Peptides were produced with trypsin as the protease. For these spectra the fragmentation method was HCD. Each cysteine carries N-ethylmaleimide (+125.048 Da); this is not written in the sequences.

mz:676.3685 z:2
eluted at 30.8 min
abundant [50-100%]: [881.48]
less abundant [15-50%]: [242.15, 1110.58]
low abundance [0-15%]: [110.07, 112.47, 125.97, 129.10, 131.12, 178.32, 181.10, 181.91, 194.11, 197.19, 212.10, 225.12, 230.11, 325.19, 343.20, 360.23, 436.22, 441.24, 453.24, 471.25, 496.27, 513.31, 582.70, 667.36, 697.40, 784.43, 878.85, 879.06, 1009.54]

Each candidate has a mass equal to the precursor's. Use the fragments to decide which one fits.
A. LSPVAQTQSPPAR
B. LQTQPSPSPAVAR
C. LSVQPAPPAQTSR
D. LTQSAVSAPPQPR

Choice B, LQTQPSPSPAVAR. Matched b and y ions: 2 for A, 10 for B, 0 for C and 2 for D.

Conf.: confident
Fragment assignments:
mz,ion
881.48,y9
242.15,b2
1110.58,y11
697.40,y7
441.24,y9++
230.11,internal-QT
1009.54,y10
496.27,y10-H2O++
453.24,b4-H2O
325.19,b3-H2O
471.25,b4
225.12,b2-NH3
667.36,prec-H2O++
343.20,b3
784.43,y8
212.10,internal-QT-H2O
513.31,y5